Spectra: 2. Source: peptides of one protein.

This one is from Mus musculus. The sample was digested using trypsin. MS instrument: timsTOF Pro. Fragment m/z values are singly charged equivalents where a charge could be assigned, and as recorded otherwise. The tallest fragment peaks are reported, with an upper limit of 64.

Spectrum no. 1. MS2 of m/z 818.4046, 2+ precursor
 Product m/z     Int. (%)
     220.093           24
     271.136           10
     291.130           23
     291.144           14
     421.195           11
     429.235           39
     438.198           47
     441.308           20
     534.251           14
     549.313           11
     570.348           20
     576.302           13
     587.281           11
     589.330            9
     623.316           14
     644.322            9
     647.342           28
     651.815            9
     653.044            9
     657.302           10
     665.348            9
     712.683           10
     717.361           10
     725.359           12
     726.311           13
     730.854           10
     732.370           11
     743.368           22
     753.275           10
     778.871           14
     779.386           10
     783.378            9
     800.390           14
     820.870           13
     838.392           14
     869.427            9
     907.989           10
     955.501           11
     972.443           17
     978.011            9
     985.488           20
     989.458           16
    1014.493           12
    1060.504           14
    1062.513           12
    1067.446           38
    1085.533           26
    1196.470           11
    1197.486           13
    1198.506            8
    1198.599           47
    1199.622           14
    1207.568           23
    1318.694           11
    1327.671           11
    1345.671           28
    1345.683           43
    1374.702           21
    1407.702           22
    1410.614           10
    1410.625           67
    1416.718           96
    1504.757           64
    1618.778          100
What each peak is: {"y2": 220.093, "y3": 291.130, "y4": 438.198, "y9": 989.458, "y10": 1060.504, "y11": 1207.568, "y12": 1407.702, "b3": 429.235, "b4": 576.302, "b5": 647.342, "b9": 1085.533, "b10": 1198.599, "b11": 1345.683, "b12": 1416.718, "y5-NH3": 534.251, "y9-NH3": 972.443, "b11-H2O": 1327.671, "b13-H2O++": 743.368}
Top candidate: LDK[+72.0211]FAAEHTIFASN - high, 90%

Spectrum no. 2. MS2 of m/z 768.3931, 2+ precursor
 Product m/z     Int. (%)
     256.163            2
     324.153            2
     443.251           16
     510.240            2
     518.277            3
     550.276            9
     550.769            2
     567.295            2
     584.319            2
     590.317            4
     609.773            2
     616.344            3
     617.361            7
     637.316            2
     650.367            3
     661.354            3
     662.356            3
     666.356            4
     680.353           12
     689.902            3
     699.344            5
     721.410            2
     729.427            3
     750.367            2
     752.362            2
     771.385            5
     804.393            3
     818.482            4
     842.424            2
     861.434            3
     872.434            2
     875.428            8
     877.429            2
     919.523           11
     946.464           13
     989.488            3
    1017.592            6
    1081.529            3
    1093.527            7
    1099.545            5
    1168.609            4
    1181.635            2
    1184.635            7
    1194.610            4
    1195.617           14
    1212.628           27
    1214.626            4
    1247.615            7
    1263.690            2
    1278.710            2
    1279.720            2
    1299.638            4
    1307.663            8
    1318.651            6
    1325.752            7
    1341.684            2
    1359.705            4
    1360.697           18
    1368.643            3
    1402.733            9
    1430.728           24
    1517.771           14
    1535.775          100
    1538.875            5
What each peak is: {"y3": 324.153, "y7": 804.393, "y8": 875.428, "y9": 946.464, "y10": 1093.527, "y11": 1307.663, "b3": 443.251, "b4": 590.317, "b5": 661.354, "b7": 861.434, "b9": 1099.545, "b9++": 550.276, "b10": 1212.628, "b11": 1359.705, "b11++": 680.353, "b12": 1430.728, "b9-H2O": 1081.529, "b10-H2O": 1194.610, "b10-NH3": 1195.617, "b11-H2O": 1341.684, "a10": 1184.635, "a12": 1402.733, "precursor": 1535.775}
Top candidate: LDK[+86.0368]FAAEHTIFAS - high, 90%

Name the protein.
Hydroxyacyl-coenzyme A dehydrogenase, mitochondrial (Hadh, Q61425).

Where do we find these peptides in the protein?
LDKFAAEHTIFAS (134-146), LDKFAAEHTIFASN (134-147).

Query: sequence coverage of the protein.
4% (14 of 314 residues).